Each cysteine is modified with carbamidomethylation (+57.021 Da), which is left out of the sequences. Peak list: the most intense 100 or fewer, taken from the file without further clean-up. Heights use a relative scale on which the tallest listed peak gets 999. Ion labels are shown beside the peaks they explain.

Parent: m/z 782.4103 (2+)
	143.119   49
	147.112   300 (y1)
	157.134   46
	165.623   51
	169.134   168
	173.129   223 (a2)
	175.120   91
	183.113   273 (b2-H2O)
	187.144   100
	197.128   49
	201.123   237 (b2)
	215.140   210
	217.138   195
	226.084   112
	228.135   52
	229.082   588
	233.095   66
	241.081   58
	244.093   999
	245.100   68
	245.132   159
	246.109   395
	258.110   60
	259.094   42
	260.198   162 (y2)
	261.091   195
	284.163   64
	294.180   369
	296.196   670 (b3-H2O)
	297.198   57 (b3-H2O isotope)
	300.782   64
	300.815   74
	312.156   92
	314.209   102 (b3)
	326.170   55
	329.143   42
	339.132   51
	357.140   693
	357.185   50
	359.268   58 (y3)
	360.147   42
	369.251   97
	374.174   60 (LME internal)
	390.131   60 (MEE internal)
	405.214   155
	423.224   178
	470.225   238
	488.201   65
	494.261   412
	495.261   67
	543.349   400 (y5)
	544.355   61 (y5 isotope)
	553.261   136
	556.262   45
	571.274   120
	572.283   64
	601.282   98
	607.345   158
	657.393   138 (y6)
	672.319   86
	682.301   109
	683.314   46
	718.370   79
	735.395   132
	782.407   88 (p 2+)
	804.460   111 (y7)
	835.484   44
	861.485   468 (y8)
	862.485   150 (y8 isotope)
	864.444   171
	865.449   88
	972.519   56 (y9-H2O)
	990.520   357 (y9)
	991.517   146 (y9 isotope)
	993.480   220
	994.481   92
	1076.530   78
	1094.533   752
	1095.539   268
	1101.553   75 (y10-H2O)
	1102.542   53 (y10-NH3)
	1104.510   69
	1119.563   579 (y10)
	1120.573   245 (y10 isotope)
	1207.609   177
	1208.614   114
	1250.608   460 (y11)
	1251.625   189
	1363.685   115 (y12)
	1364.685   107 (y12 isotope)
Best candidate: VTLMEEGFNPSVIK
Certainty: almost certain
Close rivals: n/a
Formula: C70H114N16O22S
Error: +3.0 ppm
Matched intensity: 37%
Residues the ladder does not order: V1-T2, P10-S11

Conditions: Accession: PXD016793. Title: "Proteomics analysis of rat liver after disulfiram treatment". The sample comes from Rattus norvegicus. Experimental condition: strain: Sprague-Dawley; material: liver; treatment: none (standard diet alone); dose: 0 mg/kg body weight; medium: standard diet; time: 12 weeks. Proteolytic enzyme: trypsin. Instrument: Q Exactive, HCD.